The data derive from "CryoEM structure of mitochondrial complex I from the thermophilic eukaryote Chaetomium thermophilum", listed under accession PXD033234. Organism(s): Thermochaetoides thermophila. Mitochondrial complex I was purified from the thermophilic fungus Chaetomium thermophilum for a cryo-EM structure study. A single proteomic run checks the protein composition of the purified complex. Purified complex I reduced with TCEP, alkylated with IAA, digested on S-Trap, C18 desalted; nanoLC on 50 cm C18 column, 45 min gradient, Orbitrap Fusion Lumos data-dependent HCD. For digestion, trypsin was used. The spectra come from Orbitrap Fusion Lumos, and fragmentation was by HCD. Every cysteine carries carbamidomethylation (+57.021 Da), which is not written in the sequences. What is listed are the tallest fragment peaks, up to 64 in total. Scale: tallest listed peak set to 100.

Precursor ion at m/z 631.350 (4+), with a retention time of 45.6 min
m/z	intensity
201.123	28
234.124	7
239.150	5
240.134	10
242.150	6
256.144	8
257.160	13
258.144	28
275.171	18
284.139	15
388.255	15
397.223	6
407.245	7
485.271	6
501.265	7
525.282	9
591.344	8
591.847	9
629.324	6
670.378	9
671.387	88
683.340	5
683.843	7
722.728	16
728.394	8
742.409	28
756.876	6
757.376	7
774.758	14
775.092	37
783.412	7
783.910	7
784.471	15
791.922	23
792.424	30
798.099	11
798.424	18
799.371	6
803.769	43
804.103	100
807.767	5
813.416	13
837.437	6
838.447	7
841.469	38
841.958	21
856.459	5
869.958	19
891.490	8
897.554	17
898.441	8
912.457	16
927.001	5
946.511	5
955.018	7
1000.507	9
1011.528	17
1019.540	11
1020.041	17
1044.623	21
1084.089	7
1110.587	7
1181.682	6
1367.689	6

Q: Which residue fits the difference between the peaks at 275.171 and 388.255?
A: The match is leucine or isoleucine (L/I): gap 113.084, residue mass 113.084.

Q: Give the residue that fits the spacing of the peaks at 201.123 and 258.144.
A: The difference is 57.021, which corresponds to glycine (G), residue mass 57.021.

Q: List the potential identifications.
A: LSGVKEQVVNEGTHFLIPWLQK 0.99

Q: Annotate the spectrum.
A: [(201.123, "b2"), (240.134, "b3-H2O"), (242.150, "internal LQ"), (256.144, "internal PW-CO"), (257.160, "y2-H2O"), (258.144, "b3"), (275.171, "y2"), (284.139, "internal PW"), (388.255, "y3"), (397.223, "internal IPW"), (485.271, "internal VKEQ"), (525.282, "internal PWLQ"), (591.344, "y9^2"), (591.847, "y9^2 isotope"), (670.378, "y11^2"), (671.387, "y5"), (722.728, "y18^3"), (742.409, "b7"), (774.758, "y20^3"), (775.092, "y20^3 isotope"), (783.412, "y13-NH3^2"), (783.910, "y13-NH3^2 isotope"), (784.471, "y6"), (791.922, "y13^2"), (792.424, "y13^2 isotope"), (803.769, "y21^3"), (804.103, "y21^3 isotope"), (813.416, "b15^2"), (841.469, "b8"), (869.958, "b16^2"), (897.554, "y7"), (946.511, "y16-NH3^2"), (955.018, "y16^2"), (1019.540, "y17^2"), (1020.041, "y17^2 isotope"), (1044.623, "y8"), (1181.682, "y9")]

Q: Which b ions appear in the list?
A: b2, b3, b7, b8, b15 and b16.

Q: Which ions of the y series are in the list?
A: y2, y3, y5, y6, y7, y8, y9, y11, y13, y16, y17, y18, y20 and y21.

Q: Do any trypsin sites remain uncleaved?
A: 1, located after K5.